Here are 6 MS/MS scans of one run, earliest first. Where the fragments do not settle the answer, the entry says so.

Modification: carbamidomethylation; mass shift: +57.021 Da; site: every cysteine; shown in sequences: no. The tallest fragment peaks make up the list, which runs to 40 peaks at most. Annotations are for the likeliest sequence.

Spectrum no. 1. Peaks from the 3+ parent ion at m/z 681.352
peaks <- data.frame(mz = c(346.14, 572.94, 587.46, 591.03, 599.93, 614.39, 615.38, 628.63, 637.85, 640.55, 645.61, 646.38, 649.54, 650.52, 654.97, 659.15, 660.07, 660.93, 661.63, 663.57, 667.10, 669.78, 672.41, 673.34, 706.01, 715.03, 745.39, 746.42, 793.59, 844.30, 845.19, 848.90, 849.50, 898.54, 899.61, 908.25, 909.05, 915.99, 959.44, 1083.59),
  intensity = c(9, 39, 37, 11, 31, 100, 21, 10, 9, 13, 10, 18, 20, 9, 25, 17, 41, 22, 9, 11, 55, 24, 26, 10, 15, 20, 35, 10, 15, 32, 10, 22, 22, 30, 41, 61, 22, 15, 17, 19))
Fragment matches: 614.39 -> y5 | 745.39 -> y6 +M | 844.30 -> y7 +V | 959.44 -> y8 +D | 572.94 -> y10++ +GK | 848.90 -> y15++ | 899.61 -> y16++ +T | 346.14 -> b3 +[+43.0058]-SNT | 898.54 -> b8 | 1083.59 -> b10 +GK | 599.93 -> b11++ +D | 649.54 -> b12++ +V | 715.03 -> b13++ +M | 591.03 -> b11-H2O++ | 640.55 -> b12-H2O++ | 706.01 -> b13-H2O++ | 615.38 -> y5 isotope | 746.42 -> y6 isotope | 845.19 -> y7 isotope
Proposed sequence: [+43.0058]-SNTPIKVDGKDVMPEVNR
Conf.: 0.35

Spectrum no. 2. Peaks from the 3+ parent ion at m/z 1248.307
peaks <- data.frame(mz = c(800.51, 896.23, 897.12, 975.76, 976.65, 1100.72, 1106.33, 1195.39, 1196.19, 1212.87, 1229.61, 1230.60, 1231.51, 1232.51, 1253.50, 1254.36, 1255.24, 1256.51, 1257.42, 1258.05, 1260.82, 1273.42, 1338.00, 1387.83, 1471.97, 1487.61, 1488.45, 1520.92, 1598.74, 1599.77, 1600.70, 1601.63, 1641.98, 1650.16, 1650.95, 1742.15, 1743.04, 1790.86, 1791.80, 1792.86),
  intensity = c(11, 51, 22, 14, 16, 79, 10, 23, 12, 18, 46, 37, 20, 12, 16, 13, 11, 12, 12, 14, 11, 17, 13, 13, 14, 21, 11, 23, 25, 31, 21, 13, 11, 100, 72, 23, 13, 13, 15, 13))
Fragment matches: 800.51 -> y7 | 1229.61 -> y11 | 1338.00 -> y25++ | 1387.83 -> y26++ +V | 1487.61 -> y28++ +AE | 1650.16 -> y31++ +PEV | 1100.72 -> y31+++ | 1258.05 -> b25++ | 1520.92 -> b30++ | 1230.60 -> y11 isotope
Proposed sequence: GLSSVPEVAEVEPTTKADQ[+0.9840]GLDFAATKAEPSQLDIK
Conf.: 0.45
Other contenders: GLSSVPEVAEVEPTTKADQGLDFAATKAEPSQLDIK as its M+1 isotope [0.25]; GLSSVPEVAEVEPTTKADQGLDFAATKAEPSQ[+0.9840]LDIK [0.05]

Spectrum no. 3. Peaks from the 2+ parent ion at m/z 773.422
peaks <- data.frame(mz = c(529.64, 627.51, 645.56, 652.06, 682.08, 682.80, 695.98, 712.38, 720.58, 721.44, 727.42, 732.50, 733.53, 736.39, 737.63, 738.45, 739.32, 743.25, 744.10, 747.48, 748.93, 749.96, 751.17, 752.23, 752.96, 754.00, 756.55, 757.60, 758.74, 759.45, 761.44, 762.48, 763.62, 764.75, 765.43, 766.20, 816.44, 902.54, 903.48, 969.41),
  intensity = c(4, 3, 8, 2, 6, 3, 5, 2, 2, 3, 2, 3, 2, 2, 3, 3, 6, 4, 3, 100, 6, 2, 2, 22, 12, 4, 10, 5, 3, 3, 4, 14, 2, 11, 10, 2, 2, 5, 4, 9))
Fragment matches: 902.54 -> y8 | 764.75 -> precursor-H2O++
Proposed sequence: [+43.0058]-ILMDKPEMSVVLK
Conf.: 0.30
Other contenders: ILMDKPEMSVVLK[+43.0058] [0.05]

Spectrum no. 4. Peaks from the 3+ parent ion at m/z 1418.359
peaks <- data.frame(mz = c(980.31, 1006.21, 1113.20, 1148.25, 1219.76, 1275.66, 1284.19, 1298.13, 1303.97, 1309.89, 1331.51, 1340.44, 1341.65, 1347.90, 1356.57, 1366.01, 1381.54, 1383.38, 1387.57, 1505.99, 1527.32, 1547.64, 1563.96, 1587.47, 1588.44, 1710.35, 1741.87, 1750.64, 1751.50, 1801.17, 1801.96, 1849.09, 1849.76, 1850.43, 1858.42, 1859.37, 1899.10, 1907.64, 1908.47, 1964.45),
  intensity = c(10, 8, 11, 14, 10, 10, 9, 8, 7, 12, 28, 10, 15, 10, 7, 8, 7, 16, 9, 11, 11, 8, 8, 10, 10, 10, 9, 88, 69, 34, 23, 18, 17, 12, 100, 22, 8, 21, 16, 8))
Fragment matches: 1547.64 -> y13 | 1284.19 -> y22++ | 1340.44 -> y23++ +I | 1505.99 -> y26++ +SIM | 1750.64 -> y30++ | 1801.17 -> y31++ +T | 1858.42 -> y32++ +N | 1964.45 -> y34++ +LV | 1347.90 -> y35+++ +I | 1741.87 -> y30-H2O++ | 1899.10 -> y33-H2O++ | 1303.97 -> y34-H2O+++
Proposed sequence: VIILVNTPTQYSIMIQNVDVYDEGPYTCSVQTDN[+0.9840]HPK
Conf.: 0.40
Other contenders: VIILVNTPTQYSIMIQNVDVYDEGPYTCSVQ[+0.9840]TDNHPK [0.20]; VIILVNTPTQYSIMIQN[+0.9840]VDVYDEGPYTCSVQTDNHPK [0.10]; VIILVNTPTQYSIMIQ[+0.9840]NVDVYDEGPYTCSVQTDNHPK [0.10]

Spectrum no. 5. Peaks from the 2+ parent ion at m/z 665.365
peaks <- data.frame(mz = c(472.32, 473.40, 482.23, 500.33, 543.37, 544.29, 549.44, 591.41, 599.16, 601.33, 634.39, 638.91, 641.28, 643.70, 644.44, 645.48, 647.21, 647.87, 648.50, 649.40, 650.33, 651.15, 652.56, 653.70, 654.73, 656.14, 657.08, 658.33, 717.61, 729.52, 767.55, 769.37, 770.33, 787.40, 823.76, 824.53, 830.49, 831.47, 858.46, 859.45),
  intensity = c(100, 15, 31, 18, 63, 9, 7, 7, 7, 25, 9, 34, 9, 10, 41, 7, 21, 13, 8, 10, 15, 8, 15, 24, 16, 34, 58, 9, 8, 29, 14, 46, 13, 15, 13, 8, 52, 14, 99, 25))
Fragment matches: 472.32 -> y4 | 543.37 -> y5 +A | 729.52 -> y6 +W | 830.49 -> y7 +T | 500.33 -> b4 | 601.33 -> b5 +T | 787.40 -> b6 +W | 858.46 -> b7 +A | 482.23 -> b4-H2O | 769.37 -> b6-H2O | 656.14 -> precursor-H2O++ | 473.40 -> y4 isotope | 544.29 -> y5 isotope | 770.33 -> b6-H2O isotope | 831.47 -> y7 isotope | 859.45 -> b7 isotope
Proposed sequence: [+43.0058]-ELTITWAPLSR
Conf.: 0.30

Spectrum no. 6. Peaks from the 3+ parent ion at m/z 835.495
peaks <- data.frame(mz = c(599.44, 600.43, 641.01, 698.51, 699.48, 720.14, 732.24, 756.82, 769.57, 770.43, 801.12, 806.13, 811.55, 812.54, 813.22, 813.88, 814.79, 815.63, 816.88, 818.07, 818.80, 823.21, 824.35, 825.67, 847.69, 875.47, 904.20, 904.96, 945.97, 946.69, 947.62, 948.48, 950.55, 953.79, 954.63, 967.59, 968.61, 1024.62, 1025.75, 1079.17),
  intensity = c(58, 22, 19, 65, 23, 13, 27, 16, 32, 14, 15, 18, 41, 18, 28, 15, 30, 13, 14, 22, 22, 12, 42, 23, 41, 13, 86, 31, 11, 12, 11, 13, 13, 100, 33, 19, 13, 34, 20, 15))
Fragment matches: no assignments
Proposed sequence: no confident match

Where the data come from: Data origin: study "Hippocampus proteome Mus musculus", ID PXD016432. The analysed material came from Mus musculus. The study tested whether faecal microbiota transplant from aged donor mice into antibiotic-treated young adult recipients alters the hippocampus, comparing recipients of aged-donor and age-matched adult-donor microbiota. Label-free quantitative proteomics was applied to recipient hippocampus tissue. Protein digestion was performed with trypsin. Acquisition: CID on Orbitrap Fusion ETD. Fragments were measured at unit resolution, so match them within 0.5 m/z.